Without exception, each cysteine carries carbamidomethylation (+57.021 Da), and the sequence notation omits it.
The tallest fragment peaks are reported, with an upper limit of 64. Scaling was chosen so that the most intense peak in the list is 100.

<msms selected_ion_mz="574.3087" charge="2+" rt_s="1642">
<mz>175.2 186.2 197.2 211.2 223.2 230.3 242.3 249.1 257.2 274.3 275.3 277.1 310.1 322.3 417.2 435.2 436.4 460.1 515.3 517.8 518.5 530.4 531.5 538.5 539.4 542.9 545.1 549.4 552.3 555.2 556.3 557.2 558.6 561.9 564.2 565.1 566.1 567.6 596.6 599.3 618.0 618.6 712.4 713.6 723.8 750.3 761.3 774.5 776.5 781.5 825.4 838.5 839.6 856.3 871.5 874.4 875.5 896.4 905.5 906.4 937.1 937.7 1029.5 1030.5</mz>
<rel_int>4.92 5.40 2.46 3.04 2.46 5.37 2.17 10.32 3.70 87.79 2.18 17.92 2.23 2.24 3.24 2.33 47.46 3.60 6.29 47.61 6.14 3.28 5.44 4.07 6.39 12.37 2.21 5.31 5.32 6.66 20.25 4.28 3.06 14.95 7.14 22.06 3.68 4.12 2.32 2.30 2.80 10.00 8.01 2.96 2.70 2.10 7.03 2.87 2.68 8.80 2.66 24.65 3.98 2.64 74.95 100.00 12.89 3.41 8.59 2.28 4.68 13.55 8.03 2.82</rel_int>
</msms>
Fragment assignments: 175.2 y1, 274.3 y2, 531.5 y5, 618.6 y6, 781.5 y7, 838.5 y8, 937.7 y9, 517.8 y10 2+, 211.2 b2, 530.4 b5, 874.4 b9, 599.3 b6-H2O, 565.1 precursor-H2O 2+, 839.6 y8 isotope, 875.5 b9 isotope
Proposed sequence: IPVGYSAADVR
Confidence in the match: 99%
PTMs: none; Molecular formula: C51H82N14O16; Theoretical neutral mass: 1146.6033 Da; Explained intensity: 49%; Backbone bonds with an ion: 8 of 10; Residues the ladder does not order: A7-D9

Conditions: The sample was prepared from Verticillium longisporum. Experimental condition: strain: Vl43; material: culture supernatant (exoproteome); medium: simulated xylem medium; time: 4 days in test medium after 4 days pre-culture. Peptides were produced with trypsin as the protease. Acquisition: CID on LTQ Orbitrap Velos. Expect fragment mass errors of up to 0.5 m/z.